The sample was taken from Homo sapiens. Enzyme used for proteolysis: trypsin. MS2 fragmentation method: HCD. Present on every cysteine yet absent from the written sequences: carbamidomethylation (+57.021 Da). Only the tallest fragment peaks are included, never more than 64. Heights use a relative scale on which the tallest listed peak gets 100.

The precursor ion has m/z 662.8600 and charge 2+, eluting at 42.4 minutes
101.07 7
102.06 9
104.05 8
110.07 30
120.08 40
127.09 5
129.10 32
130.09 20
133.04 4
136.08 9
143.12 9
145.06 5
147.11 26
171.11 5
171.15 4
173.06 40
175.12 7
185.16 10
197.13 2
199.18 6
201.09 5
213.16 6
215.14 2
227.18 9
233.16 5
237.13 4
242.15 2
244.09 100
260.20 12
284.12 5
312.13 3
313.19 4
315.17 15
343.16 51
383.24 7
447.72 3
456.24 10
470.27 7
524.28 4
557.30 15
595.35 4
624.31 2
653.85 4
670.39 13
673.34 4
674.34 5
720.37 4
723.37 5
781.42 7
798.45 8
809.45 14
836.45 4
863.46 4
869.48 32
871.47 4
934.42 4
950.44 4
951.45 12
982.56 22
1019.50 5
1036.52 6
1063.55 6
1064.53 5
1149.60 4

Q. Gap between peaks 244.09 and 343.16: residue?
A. Observed 99.07, residue mass 99.07, matched to valine (V).

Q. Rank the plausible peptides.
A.
1. [Carbamyl]-EAVIAQISSHVK | 90%

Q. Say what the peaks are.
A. b2 at 244.09; b3 at 343.16; b1 at 173.06; y1-H2O at 129.10; y8 at 869.48; immonium H at 110.07; y1 at 147.11; y9 at 982.56; y1-NH3 at 130.09; y5 at 557.30; a3 at 315.17; y6 at 670.39; int(VI-CO) at 185.16; b4 at 456.24; int(AV-CO) at 143.12; immonium E at 102.06; y7 at 798.45; y4 at 470.27; y7-NH3 at 781.42; immonium Q at 101.07; y3 at 383.24; int(VI) at 213.16; a1 at 145.06; int(AV) at 171.11; int(HV) at 237.13; int(IAQ) at 313.19; int(SSH) at 312.13; int(QI) at 242.15

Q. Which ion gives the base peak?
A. The peak at m/z 244.09 belongs to b2, i.e. the first 2 residues (EA), charge 1+.

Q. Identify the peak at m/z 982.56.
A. The peak at m/z 982.56 is y9: the last 9 residues (IAQISSHVK), charge 1+.

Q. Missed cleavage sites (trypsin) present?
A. None present.

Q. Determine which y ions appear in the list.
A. y1, y3, y4, y5, y6, y7, y8 and y9.